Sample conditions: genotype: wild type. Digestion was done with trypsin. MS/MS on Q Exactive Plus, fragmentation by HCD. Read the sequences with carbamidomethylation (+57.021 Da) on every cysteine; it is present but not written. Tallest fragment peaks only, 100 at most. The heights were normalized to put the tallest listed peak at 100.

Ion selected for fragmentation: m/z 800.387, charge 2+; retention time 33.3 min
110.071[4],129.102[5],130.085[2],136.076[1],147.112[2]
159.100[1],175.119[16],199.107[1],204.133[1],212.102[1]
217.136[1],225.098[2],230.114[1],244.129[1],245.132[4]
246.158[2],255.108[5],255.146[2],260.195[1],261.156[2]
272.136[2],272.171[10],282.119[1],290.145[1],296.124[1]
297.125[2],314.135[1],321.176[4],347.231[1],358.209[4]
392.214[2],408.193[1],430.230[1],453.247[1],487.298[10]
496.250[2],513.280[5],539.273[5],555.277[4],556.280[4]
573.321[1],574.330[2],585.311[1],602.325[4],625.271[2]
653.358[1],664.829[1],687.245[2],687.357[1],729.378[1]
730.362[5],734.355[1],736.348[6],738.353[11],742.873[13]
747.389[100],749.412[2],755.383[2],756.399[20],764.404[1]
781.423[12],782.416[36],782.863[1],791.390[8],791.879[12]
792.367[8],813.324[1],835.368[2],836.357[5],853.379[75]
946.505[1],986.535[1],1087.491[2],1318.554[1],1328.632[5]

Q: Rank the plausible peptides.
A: DRHSELDPHPSGPR (confident)

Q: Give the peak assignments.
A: 175.12 -> y1; 272.17 -> y2; 513.28 -> y5; 747.39 -> y7; 1328.63 -> y12; 742.87 -> y13^2+; 272.14 -> b2; 625.27 -> b5; 738.35 -> b6; 853.38 -> b7; 1087.49 -> b9; 255.15 -> y2-NH3; 496.25 -> y5-NH3; 729.38 -> y7-H2O; 730.36 -> y7-NH3; 734.36 -> y13-NH3^2+; 255.11 -> b2-NH3; 835.37 -> b7-H2O; 836.36 -> b7-NH3; 791.88 -> parent-NH3^2+; 225.10 -> internal HS; 110.07 -> immonium H

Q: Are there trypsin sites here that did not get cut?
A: 1: after R2.